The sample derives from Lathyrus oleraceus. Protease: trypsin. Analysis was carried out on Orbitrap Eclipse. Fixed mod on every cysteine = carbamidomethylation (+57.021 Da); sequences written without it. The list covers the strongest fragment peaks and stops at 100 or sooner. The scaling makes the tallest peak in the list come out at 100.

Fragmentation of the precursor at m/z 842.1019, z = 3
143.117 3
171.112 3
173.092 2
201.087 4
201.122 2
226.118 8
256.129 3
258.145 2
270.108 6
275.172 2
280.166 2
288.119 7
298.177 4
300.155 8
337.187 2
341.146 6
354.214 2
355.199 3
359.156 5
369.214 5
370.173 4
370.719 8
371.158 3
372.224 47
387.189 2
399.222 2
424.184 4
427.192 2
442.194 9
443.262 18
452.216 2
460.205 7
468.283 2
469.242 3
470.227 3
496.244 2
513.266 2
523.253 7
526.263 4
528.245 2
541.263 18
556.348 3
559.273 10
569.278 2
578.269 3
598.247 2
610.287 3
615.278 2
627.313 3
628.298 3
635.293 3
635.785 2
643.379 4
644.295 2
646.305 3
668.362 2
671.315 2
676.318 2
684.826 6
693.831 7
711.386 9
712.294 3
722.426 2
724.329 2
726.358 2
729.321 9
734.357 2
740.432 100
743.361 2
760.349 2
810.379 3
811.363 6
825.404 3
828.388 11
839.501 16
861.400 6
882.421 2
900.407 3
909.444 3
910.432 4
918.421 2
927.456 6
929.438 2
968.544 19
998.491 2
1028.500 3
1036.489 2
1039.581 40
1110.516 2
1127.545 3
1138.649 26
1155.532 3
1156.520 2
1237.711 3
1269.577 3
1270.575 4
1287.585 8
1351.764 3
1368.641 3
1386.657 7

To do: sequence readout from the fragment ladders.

With a charge of 3+, the precursor at m/z 842.1019 amounts to 2523.284 Da as a neutral molecule.

y-ion ladder, read starting at the C-terminus, from H2O plus a proton (19.018):
y2 275.172: +256.154 = a gap that may be K + Q (this step gives no order)
y3 372.224: +97.052 = P
y4 443.262: +71.038 = A
y5 556.348: +113.086 = L/I
y6 643.379: +87.031 = S
y7 740.432: +97.053 = P
y8 839.501: +99.069 = V
y9 968.544: +129.043 = E
y10 1039.581: +71.037 = A
y11 1138.649: +99.068 = V
y12 1237.711: +99.062 = V
y13 1351.764: +114.053 = N
Delta (MH+ - last y): 1172.53 = an open gap

For the b series, read from the N-terminus and start from a proton (1.007):
b(n) 288.119: +287.112 = a gap that may be T + W (this step gives no order)
b(n) 359.156: +71.037 = A
b(n) 460.205: +101.049 = T
b(n) 559.273: +99.068 = V
b(n) 646.305: +87.032 = S
b(n) 760.349: +114.044 = N
b(n) 861.400: +101.051 = T
b(n) 918.421: +57.021 = G
b(n) 1287.585: +369.164 = an open gap
b(n) 1386.657: +99.072 = V

b 918.421 plus y 1351.764 differs from the neutral mass plus two protons by 255.11 = an open gap

Together the steps give <287.112>ATVSNTG<255.11>NVVAEVPSLAP<256.154>, with each open stretch written as its mass. I and L are not distinguished.

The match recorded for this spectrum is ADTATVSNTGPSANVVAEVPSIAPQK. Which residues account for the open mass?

The gap of 287.112 is ADT, calculated 287.112.
The gap of 255.11 is PSA, calculated 255.122.
The gap of 256.154 is QK, calculated 256.154.
Calculated mass 2523.282 Da; observed 2523.284 Da.

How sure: 99%
Matched peaks:
  143.117 VA-CO internal
  171.112 VA internal
  173.092 TA internal
  201.087 AE internal
  201.122 TV internal
  226.118 PQ internal
  256.129 TGP internal
  258.145 y2-NH3
  270.108 b3-H2O
  275.172 y2
  280.166 PSI-H2O internal
  288.119 b3
  298.177 PSI internal
  300.155 VAE internal
  341.146 b4-H2O
  354.214 y3-H2O
  355.199 y3-NH3
  359.156 b4
  369.214 PSIA internal
  370.173 NTGP internal
  370.719 y7^2
  372.224 y3
  399.222 VVAE internal
  442.194 b5-H2O
  443.262 y4
  460.205 b5
  469.242 PSANV internal
  541.263 b6-H2O
  556.348 y5
  559.273 b6
  628.298 b7-H2O
  643.379 y6
  646.305 b7
  722.426 y7-H2O
  740.432 y7
  760.349 b8
  839.501 y8
  861.400 b9
  900.407 b10-H2O
  918.421 b10
  968.544 y9
  1039.581 y10
  1138.649 y11
  1155.532 b13-H2O
  1156.520 b13-NH3
  1237.711 y12
  1269.577 b14-H2O
  1270.575 b14-H2O+i
  1287.585 b14
  1351.764 y13
  1368.641 b15-H2O
  1386.657 b15